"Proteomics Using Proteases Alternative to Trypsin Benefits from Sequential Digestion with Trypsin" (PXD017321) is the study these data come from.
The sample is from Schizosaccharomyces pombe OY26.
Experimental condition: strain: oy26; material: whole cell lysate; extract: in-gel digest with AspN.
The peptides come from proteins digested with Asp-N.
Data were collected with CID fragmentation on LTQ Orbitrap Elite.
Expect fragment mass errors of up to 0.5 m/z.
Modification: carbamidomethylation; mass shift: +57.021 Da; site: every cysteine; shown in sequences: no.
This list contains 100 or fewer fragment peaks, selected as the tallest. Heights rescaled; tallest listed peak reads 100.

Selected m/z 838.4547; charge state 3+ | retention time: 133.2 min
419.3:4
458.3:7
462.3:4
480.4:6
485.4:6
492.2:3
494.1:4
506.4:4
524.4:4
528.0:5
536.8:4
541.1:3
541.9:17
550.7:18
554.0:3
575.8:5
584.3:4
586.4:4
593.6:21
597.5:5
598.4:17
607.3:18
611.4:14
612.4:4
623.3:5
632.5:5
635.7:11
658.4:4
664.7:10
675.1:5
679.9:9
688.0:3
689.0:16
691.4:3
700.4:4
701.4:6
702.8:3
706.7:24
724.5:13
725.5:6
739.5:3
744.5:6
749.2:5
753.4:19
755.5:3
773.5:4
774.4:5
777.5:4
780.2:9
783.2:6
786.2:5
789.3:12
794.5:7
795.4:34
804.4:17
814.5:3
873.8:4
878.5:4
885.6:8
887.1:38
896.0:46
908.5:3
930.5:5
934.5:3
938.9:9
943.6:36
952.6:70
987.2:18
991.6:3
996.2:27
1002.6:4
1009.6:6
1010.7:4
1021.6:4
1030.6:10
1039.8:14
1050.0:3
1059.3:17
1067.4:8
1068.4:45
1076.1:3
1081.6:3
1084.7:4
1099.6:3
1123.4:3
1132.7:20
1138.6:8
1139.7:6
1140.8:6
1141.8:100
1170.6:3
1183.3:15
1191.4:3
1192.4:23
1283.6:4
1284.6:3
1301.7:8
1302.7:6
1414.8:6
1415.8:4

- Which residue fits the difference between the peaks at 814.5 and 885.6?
  A residue mass of 71.0, that of alanine (A), matches the observed gap of 71.1.

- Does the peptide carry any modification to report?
  No, there is none to report.

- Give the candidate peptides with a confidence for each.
  DRSVKDLATILYETALLSSGFTL
Reliability: 0.98
Other contenders: none

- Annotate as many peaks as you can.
  419.3 y4-H2O | 458.3 b4 | 550.7 b10^2 | 586.4 b5 | 607.3 b11^2 | 611.4 y6 | 612.4 y6 iso1 | 701.4 b6 | 724.5 y7 | 725.5 y7 iso1 | 753.4 b13^2 | 814.5 b7 | 885.6 b8 | 908.5 y9 | 991.6 y10-H2O | 1009.6 y10 | 1010.7 y10 iso1 | 1067.4 b20^2 | 1081.6 b10-H2O | 1099.6 b10 | 1138.6 y11 | 1139.7 y11 iso1 | 1301.7 y12 | 1302.7 y12 iso1 | 1414.8 y13 | 1415.8 y13 iso1

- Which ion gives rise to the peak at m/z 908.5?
  Assignment for m/z 908.5: y9, i.e. the last 9 residues (ALLSSGFTL), charge 1+.

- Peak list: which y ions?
  y6, y7, y9, y10, y11, y12 and y13.

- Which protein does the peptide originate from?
  Heat shock protein 90 homolog (swo1, P41887), residues 632 to 654.